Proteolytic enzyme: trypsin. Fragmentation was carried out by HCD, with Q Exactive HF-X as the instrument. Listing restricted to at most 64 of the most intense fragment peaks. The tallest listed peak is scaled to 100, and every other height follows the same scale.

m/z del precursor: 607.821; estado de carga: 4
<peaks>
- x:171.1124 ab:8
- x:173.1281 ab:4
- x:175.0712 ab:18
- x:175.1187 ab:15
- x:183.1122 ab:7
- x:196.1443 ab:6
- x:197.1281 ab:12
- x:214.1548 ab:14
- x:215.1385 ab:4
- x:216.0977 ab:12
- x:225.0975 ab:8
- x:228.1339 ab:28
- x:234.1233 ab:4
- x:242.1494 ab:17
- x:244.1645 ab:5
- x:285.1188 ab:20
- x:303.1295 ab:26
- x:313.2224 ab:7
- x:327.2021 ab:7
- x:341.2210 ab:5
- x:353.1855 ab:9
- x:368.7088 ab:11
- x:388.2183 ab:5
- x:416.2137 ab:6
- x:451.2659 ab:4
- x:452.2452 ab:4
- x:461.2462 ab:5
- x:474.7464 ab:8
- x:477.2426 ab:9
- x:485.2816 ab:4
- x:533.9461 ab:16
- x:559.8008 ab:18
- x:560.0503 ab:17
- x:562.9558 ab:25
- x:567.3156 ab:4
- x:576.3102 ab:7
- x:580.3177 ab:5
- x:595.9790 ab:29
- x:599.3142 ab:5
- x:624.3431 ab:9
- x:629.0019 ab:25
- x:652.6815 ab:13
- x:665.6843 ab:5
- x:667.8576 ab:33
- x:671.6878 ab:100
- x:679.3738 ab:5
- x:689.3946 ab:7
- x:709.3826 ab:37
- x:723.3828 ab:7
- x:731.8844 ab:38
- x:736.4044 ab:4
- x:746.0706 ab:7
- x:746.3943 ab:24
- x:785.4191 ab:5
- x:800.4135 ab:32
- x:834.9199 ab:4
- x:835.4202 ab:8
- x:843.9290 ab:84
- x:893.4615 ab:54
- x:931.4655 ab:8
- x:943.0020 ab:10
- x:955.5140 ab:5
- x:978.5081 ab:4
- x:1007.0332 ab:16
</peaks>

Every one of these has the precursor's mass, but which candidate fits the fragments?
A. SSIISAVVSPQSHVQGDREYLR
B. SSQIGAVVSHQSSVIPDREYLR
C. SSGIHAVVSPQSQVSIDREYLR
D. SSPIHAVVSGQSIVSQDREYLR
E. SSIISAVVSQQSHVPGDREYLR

Option B.

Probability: 99%
Interpreted peaks:
ion	m/z
internal IG	171.1124
b2	175.0712
y1	175.1187
internal QI-28	214.1548
internal SQ	216.0977
internal SH	225.0975
internal GAV	228.1339
internal QI	242.1494
b3-18	285.1188
b3	303.1295
internal GAVV	327.2021
internal IGAV	341.2210
y5^2	368.7088
a4	388.2183
b4	416.2137
y3	451.2659
y7^2	474.7464
y13^3	533.9461
y14^3	562.9558
y15^3	595.9790
y10^2	624.3431
y16^3	629.0019
y17^3	652.6815
y11^2	667.8576
y18^3	671.6878
y19^3	709.3826
y12^2	731.8844
y5	736.4044
y13^2	800.4135
y14-18^2	834.9199
y14-17^2	835.4202
y14^2	843.9290
y15^2	893.4615
y7-17	931.4655
y16^2	943.0020
y18^2	1007.0332